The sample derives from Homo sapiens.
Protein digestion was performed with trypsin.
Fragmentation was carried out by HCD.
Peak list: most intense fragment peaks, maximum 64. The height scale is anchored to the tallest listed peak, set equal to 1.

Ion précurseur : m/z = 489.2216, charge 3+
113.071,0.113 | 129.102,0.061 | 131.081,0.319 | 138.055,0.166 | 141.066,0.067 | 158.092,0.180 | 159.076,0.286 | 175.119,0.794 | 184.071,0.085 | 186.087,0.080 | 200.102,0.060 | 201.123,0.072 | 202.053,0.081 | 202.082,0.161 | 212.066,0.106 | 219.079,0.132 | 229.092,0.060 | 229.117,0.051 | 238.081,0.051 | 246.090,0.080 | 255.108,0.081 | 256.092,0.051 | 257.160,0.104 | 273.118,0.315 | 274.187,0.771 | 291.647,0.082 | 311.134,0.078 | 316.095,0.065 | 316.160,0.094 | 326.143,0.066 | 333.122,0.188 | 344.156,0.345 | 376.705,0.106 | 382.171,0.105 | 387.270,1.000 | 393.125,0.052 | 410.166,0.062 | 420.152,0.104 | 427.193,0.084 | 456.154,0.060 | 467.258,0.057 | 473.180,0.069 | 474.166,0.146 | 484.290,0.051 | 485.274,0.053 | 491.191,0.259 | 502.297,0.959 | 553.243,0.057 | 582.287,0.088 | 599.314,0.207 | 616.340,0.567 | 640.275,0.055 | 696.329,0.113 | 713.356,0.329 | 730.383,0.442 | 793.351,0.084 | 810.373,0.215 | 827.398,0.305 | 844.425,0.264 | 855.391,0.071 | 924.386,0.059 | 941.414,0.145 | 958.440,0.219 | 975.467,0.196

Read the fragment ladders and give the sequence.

A precursor at m/z 489.2216 with charge 3+ means a neutral mass of 1464.643 Da.

y-ion ladder, read starting at the C-terminus, from H2O plus a proton (19.018):
y1 175.119: +156.101 = R
y2 274.187: +99.068 = V
y3 387.270: +113.083 = L/I
y4 502.297: +115.027 = D
y5 616.340: +114.043 = N
y6 730.383: +114.043 = N
y7 844.425: +114.042 = N
y8 975.467: +131.042 = M
Gap between the last y ion and the whole peptide (MH+): 490.18 = an open gap

b series (read from the N-terminus; start 1.007, a proton):
b2 159.076: +158.069 = a gap consistent with A + S, or G + T
b3 273.118: +114.042 = N
b4 344.156: +71.038 = A
b5 491.191: +147.035 = M(+15.99)

That gives [gap 158.069]NAM(+15.99)MNNNDLVR; these steps do not settle the rest. I and L are not distinguished.

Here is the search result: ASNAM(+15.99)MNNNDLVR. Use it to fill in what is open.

Gap 158.069 -> AS (158.069)
The peptide's calculated mass is 1464.645 Da.

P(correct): 99%
Assigned peaks:
mz,ion
175.119,y1
274.187,y2
387.270,y3
502.297,y4
616.340,y5
730.383,y6
844.425,y7
975.467,y8
159.076,b2
273.118,b3
344.156,b4
491.191,b5
158.092,y1-NH3
257.160,y2-NH3
484.290,y4-H2O
485.274,y4-NH3
599.314,y5-NH3
713.356,y6-NH3
827.398,y7-NH3
958.440,y8-NH3
553.243,y9-NH3(2+)
141.066,b2-H2O
255.108,b3-H2O
256.092,b3-NH3
326.143,b4-H2O
427.193,b5-CH4SO
473.180,b5-H2O
474.166,b5-NH3
131.081,a2
316.160,a4
184.071,SN-H2O internal
186.087,NA internal
201.123,DL-CO internal
202.082,SN internal
219.079,AM(+15.99) internal
229.092,NN internal
229.117,DL internal
246.090,MN internal
333.122,NAM(+15.99) internal
393.125,M(+15.99)MN internal
420.152,SNAM(+15.99) internal